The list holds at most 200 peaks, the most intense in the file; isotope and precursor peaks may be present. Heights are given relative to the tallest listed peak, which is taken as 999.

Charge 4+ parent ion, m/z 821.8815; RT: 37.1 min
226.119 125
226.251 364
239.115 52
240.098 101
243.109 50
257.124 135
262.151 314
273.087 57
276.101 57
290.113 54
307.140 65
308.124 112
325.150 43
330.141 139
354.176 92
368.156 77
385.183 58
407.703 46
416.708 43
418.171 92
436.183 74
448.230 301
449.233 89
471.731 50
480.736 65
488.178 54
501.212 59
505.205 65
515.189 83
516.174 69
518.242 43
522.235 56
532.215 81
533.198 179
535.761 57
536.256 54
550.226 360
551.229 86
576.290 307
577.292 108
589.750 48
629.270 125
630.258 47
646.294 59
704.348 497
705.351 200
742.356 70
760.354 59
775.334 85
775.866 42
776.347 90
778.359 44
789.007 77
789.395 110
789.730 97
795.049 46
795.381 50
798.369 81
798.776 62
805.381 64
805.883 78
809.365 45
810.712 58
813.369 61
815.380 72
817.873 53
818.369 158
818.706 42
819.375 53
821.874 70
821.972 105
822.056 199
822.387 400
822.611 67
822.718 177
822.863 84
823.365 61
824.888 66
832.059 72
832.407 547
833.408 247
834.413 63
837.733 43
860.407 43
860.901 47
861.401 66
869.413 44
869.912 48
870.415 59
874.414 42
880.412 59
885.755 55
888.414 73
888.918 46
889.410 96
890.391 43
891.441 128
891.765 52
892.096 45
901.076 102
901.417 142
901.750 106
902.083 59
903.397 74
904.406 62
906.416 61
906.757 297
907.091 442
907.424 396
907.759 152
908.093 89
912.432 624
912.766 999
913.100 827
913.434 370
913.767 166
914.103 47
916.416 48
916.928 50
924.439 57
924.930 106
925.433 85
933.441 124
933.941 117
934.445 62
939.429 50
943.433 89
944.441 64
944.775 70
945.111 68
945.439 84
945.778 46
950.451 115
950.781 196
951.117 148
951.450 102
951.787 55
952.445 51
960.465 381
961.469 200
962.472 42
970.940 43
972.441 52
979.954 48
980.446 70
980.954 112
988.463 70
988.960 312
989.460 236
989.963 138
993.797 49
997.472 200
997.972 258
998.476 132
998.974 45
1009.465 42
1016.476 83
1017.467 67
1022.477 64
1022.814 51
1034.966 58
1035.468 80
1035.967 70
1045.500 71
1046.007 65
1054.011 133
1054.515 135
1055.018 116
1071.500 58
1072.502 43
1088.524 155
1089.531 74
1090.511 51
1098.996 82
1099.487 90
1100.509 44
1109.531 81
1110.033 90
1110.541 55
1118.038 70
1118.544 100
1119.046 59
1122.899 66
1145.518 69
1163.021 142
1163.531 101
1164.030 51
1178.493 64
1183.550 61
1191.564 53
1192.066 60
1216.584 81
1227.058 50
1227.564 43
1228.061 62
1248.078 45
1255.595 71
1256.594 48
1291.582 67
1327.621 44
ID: GYSQNPQQM(ox)QLQQQHQQQQQQQQWSR
Confidence: 99%
Modified residues: oxidation on M9
Calculated monoisotopic mass: 3283.4926 Da
Precursor mass error: +1.3 ppm
Cleavages seen: 20 of 25
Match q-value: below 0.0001
Organism: Arabidopsis thaliana
Observed mass: 3283.497 Da
Residues the ladder does not order: G1-S3, P6-Q7, H15-Q16, S25-R26
Peak labels:
226.119 int(PQ)
243.109 int(QN)
257.124 int(QQ)
262.151 y2+
276.101 int(QM(ox))
290.113 b3-H2O+
308.124 b3+
330.141 int(SQN)
354.176 int(PQQ)
385.183 int(QQQ)
407.703 y6-H2O++
416.708 y6++
418.171 b4-H2O+
436.183 b4+
448.230 y3+
449.233 y3+ M+1
471.731 y7-H2O++
480.736 y7++
501.212 int(PQQM(ox))
522.235 a5+
532.215 b5-H2O+
533.198 b5-NH3+
535.761 y8-H2O++
550.226 b5+
551.229 b5+ M+1
576.290 y4+
577.292 y4+ M+1
629.270 b6-H2O+
630.258 b6-NH3+
704.348 y5+
705.351 y5+ M+1
742.356 int(PQQM(ox)QL)
775.334 b7+
805.381 y12++
805.883 precursor-CH4SO++++
815.380 y6-NH3+
832.407 y6+
833.408 y6+ M+1
834.413 y6+ M+2
860.407 y13-H2O++
869.413 y13++
869.912 y13++ M+1
870.415 y13++ M+2
903.397 b8+
904.406 b8+ M+1
912.432 y21+++
912.766 y21+++ M+1
913.100 y21+++ M+2
913.434 y21+++ M+3
924.439 y14-H2O++
924.930 y14-NH3++
925.433 y14-NH3++ M+1
933.441 y14++
933.941 y14++ M+1
934.445 y14++ M+2
943.433 y7-NH3+
944.441 y7-NH3+ M+1
950.451 y22+++
950.781 y22+++ M+1
951.117 y22+++ M+2
951.450 y22+++ M+3
960.465 y7+
961.469 y7+ M+1
962.472 y7+ M+2
970.940 b16++
988.463 y15-H2O++
988.960 y15-NH3++
989.460 y15-NH3++ M+1
989.963 y15-NH3++ M+2
997.472 y15++
997.972 y15++ M+1
998.476 y15++ M+2
998.974 y15++ M+3
1034.966 b17++
1035.468 b17++ M+1
1035.967 b17++ M+2
1045.500 y16-NH3++
1046.007 y16-NH3++ M+1
1054.011 y16++
1054.515 y16++ M+1
1055.018 y16++ M+2
1071.500 y8-NH3+
1072.502 y8-NH3+ M+1
1088.524 y8+
1089.531 y8+ M+1
1098.996 b18++
1109.531 y17-NH3++
1110.033 y17-NH3++ M+1
1110.541 y17-NH3++ M+2
1118.038 y17++
1118.544 y17++ M+1
1119.046 y17++ M+2
1163.021 b19++
1163.531 b19++ M+1
1164.030 b19++ M+2
1178.493 b10+
1191.564 y18++
1192.066 y18++ M+1
1216.584 y9+
1227.058 b20++
1227.564 b20++ M+1
1228.061 b20++ M+2
1255.595 y19++
1291.582 b11+
1327.621 y10-NH3+

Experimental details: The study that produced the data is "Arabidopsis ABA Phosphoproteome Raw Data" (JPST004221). Organism: Arabidopsis thaliana. Conditions of this sample: strain: Col-0; genotype: wild type; material: shoot; treatment: abscisic acid (ABA); dose: 50 µM; time: 90 min; extract: phosphopeptide enrichment (HAMMOC). Peptides were produced with trypsin as the protease. MS instrument: Q Exactive | fragmentation: HCD.